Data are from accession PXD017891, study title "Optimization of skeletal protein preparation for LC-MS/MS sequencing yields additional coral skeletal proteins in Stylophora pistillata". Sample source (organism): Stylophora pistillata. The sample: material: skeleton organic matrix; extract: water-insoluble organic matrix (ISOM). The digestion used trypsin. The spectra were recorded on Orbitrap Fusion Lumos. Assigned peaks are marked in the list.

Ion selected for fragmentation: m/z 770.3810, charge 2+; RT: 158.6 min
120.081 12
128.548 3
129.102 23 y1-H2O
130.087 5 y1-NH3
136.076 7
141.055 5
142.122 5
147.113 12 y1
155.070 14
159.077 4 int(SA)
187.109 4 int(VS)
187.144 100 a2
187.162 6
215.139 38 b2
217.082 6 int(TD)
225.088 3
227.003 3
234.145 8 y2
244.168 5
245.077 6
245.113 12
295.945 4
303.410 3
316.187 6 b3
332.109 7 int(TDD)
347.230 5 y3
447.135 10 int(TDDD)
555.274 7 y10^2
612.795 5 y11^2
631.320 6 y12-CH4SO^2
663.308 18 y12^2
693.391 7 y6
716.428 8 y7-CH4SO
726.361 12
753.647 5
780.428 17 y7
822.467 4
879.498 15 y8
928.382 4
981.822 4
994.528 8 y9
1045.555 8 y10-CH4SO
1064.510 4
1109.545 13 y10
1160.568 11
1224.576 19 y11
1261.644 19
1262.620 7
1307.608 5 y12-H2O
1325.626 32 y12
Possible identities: {"TITDDDVSAKM[Oxidation]LSK": "99%"}
Theoretical neutral mass: 1538.7498 Da | Share of listed intensity explained: 72% | Bond coverage: 10 of 13 | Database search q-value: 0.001 | Organism: Stylophora pistillata | Order not fixed by the main ion series: T1-I2, A9-M11